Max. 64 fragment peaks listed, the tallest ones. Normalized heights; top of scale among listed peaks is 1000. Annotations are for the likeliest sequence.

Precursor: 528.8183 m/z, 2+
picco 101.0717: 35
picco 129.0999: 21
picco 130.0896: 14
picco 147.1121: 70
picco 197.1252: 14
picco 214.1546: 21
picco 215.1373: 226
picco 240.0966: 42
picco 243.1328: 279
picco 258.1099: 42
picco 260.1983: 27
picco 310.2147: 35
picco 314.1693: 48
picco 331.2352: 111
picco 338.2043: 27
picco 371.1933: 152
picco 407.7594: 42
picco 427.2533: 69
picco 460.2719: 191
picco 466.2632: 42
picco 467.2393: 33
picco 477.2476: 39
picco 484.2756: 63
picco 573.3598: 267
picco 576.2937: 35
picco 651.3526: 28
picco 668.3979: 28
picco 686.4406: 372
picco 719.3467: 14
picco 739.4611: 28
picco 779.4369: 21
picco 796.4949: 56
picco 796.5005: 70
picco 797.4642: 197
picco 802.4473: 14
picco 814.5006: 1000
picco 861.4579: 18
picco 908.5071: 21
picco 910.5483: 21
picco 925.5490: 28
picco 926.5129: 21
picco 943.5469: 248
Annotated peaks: 147.11 [y(1)] | 460.27 [y(4)] | 573.36 [y(5)] | 686.44 [y(6)] | 814.50 [y(7)] | 407.76 [y(7) 2+] | 943.55 [y(8)] | 243.13 [b(2)] | 371.19 [b(3)] | 484.28 [b(4)] | 796.49 [y(7)-H2O] | 797.46 [y(7)-NH3] | 925.55 [y(8)-H2O] | 926.51 [y(8)-NH3] | 466.26 [b(4)-H2O] | 215.14 [a(2)] | 240.10 [int EQ-H2O] | 258.11 [int EQ] | 314.17 [int LAE] | 427.25 [int LLAE] | 101.07 [imm. Q]
Rank 1: LEQLLLAEK
Posterior probability: 0.99
Modified residues: none
Molecular formula: C48H85N11O15
Theoretical neutral mass: 1055.6227 Da
Mass error: -0.6 ppm
Explained intensity: 84%
Cleavages seen: 6 of 8
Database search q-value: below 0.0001
Order not fixed by the main ion series: L6-E8

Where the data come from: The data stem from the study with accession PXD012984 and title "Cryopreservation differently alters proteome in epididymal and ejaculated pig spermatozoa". Species sampled: Sus scrofa domesticus. The study compares the proteome of fresh and frozen-thawed boar spermatozoa taken from the cauda epididymis and from the ejaculate of the same boars, which differ in how well they survive freezing. Four sperm sources (fresh and frozen-thawed, epididymal and ejaculated) were quantified by SWATH with three technical replicates each. Proteolytic enzyme: trypsin. Instrument: TripleTOF 5600.